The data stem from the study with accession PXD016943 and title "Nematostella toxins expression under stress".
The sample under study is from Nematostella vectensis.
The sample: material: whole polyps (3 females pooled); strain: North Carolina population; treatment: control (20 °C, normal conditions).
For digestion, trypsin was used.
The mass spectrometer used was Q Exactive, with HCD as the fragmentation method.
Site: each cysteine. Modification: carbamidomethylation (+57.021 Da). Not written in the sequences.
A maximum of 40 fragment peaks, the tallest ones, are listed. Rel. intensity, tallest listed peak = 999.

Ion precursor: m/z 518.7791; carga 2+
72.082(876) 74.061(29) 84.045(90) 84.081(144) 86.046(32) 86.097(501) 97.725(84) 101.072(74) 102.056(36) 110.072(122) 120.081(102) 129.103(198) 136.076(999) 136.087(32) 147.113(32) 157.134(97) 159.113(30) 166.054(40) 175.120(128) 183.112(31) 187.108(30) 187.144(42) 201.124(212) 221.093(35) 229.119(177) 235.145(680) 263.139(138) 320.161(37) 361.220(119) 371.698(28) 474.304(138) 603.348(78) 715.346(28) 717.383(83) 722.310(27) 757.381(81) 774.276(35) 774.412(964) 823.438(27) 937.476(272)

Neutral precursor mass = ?
Mass (neutral) 1035.544 Da, computed as (m/z − 1.00728) × 2.

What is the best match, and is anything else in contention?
{"VYGNELSVR": "99%"}

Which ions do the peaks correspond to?
m/z 72.082: imm V
m/z 84.045: imm E-H2O
m/z 86.097: imm L/I
m/z 102.056: imm E
m/z 136.076: imm Y
m/z 159.113: internal-SV-CO
m/z 175.120: y1
m/z 183.112: internal-LS-H2O
m/z 187.108: internal-SV
m/z 201.124: internal-LS
m/z 221.093: internal-YG
m/z 235.145: a2
m/z 263.139: b2
m/z 320.161: b3
m/z 361.220: y3
m/z 474.304: y4
m/z 603.348: y5
m/z 757.381: y7-NH3
m/z 774.412: y7
m/z 937.476: y8

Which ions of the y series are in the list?
y1, y3, y4, y5, y7 and y8.

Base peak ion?
At m/z 136.076: imm Y, corresponding to the immonium ion of tyrosine.

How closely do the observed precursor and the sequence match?
Calculated m/z: 518.7747; error: +8.4 ppm.

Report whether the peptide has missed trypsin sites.
There are none.